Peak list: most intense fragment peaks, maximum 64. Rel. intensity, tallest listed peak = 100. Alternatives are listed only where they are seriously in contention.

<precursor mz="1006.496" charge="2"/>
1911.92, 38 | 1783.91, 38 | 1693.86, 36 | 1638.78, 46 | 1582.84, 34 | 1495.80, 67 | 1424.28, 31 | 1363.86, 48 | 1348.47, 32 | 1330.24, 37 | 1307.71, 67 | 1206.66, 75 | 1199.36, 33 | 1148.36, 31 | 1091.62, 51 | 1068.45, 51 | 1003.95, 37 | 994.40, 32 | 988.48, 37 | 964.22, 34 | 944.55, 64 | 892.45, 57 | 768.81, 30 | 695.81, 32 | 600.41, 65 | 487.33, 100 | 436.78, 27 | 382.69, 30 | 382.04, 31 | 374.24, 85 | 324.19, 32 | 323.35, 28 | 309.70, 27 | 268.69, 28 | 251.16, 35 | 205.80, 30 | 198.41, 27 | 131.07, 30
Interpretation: DIGGSSSTTDFTNEIINKL
Match confidence: good, 90%
Cleavages seen: 9 of 18
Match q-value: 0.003
Protein: Isocitrate dehydrogenase [NAD] subunit 1, mitochondrial (IDH1, P28834)
Position in protein: 339-357
Organism: Saccharomyces cerevisiae
Peptide ends: one end was not made by the enzyme
Peak annotations:
1911.92, 38 = n/a | 1783.91, 38 = y17 | 1693.86, 36 = n/a | 1638.78, 46 = b16 | 1582.84, 34 = n/a | 1495.80, 67 = y13 | 1424.28, 31 = n/a | 1363.86, 48 = n/a | 1348.47, 32 = n/a | 1330.24, 37 = n/a | 1307.71, 67 = y11 | 1206.66, 75 = y10 | 1199.36, 33 = n/a | 1148.36, 31 = n/a | 1091.62, 51 = y9 | 1068.45, 51 = b11 | 1003.95, 37 = n/a | 994.40, 32 = n/a | 988.48, 37 = n/a | 964.22, 34 = n/a | 944.55, 64 = y8 | 892.45, 57 = y17++ | 768.81, 30 = n/a | 695.81, 32 = n/a | 600.41, 65 = y5 | 487.33, 100 = y4 | 436.78, 27 = n/a | 382.69, 30 = n/a | 382.04, 31 = n/a | 374.24, 85 = y3 | 324.19, 32 = n/a | 323.35, 28 = n/a | 309.70, 27 = n/a | 268.69, 28 = n/a | 251.16, 35 = n/a | 205.80, 30 = n/a | 198.41, 27 = n/a | 131.07, 30 = n/a

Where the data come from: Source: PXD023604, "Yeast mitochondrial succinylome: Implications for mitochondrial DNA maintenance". This one is from Saccharomyces cerevisiae. Sample details: material: mitochondria (mitoplasts); genotype: wild type; extract: anti-succinyllysine enrichment. Digestion: trypsin. MS2 spectra: HCD, acquired on LTQ Orbitrap Elite.